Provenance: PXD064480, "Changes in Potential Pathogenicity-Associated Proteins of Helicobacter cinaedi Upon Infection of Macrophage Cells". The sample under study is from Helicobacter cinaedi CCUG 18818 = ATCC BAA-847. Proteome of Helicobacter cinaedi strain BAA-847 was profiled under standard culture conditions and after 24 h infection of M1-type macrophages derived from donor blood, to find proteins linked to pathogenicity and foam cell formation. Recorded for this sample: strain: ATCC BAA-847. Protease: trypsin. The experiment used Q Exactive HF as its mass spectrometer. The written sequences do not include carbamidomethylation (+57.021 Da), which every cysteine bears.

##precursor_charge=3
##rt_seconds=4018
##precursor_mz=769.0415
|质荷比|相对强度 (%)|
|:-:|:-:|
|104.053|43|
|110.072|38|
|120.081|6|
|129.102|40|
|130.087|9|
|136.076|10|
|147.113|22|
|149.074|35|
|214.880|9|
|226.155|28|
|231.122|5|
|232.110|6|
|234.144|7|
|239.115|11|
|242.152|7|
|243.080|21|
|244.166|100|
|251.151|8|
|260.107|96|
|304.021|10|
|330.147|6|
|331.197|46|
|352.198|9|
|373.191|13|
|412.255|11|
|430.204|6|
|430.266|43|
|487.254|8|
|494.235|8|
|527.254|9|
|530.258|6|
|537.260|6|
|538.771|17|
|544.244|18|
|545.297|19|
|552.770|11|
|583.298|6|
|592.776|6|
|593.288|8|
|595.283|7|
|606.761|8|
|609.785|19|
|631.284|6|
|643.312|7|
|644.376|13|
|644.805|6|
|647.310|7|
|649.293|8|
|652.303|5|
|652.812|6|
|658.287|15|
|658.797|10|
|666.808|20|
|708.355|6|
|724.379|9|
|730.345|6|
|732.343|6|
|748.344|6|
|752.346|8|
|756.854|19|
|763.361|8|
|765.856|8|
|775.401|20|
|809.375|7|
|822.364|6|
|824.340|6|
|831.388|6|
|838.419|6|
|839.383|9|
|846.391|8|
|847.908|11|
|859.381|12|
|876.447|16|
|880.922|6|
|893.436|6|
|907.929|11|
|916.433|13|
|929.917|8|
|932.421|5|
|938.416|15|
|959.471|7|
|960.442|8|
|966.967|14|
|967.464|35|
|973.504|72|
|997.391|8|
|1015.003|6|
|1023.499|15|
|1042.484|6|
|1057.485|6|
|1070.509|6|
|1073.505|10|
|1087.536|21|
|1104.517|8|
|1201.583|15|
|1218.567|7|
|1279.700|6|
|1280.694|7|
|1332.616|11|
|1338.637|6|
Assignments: [(104.053, "Imm-M"), (110.072, "Imm-H"), (129.102, "y1-H2O"), (130.087, "y1-NH3"), (147.113, "y1"), (226.155, "y2-H2O"), (232.110, "a2"), (239.115, "internal TH"), (242.152, "internal QL"), (243.080, "b2-NH3"), (244.166, "y2"), (251.151, "internal HL"), (260.107, "b2"), (330.147, "internal PTM"), (331.197, "y3"), (352.198, "internal LTH"), (373.191, "b3"), (412.255, "y4-H2O"), (430.266, "y4"), (487.254, "y9²⁺"), (494.235, "internal HLNE"), (544.244, "b9-NH3²⁺"), (545.297, "y5"), (552.770, "b9²⁺"), (592.776, "y11-NH3²⁺"), (593.288, "b5-H2O"), (609.785, "b10²⁺"), (643.312, "internal PTMVDV"), (658.287, "b11-NH3²⁺"), (666.808, "b11²⁺"), (724.379, "b6"), (756.854, "b13-H2O²⁺"), (763.361, "precursor-NH3³⁺"), (765.856, "b13²⁺"), (775.401, "y7"), (822.364, "b14-H2O²⁺"), (831.388, "b14²⁺"), (838.419, "b7"), (839.383, "y15-NH3²⁺"), (847.908, "y15²⁺"), (876.447, "y8"), (880.922, "b15²⁺"), (907.929, "y16-NH3²⁺"), (916.433, "y16²⁺"), (929.917, "b16-NH3²⁺"), (938.416, "b16²⁺"), (966.967, "y17²⁺"), (967.464, "b8"), (973.504, "y9"), (1015.003, "y18-NH3²⁺"), (1023.499, "y18²⁺"), (1070.509, "y10-NH3"), (1087.536, "y10"), (1104.517, "b9"), (1201.583, "y11"), (1218.567, "b10"), (1332.616, "b11"), (1338.637, "y12")]
Best match: MQLTHLNEHNNPTMVDVSPK (prob. 0.99)
PTMs: none | Theoretical neutral mass: 2304.0991 Da | Explained intensity: 76% | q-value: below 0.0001 | Protein: Cyclic pyranopterin monophosphate synthase (moaC, A0AAI8MMF1) | Protein positions: 1-20 | Precursor neutral mass: 2304.103 Da | Order not fixed by the main ion series: M1-Q2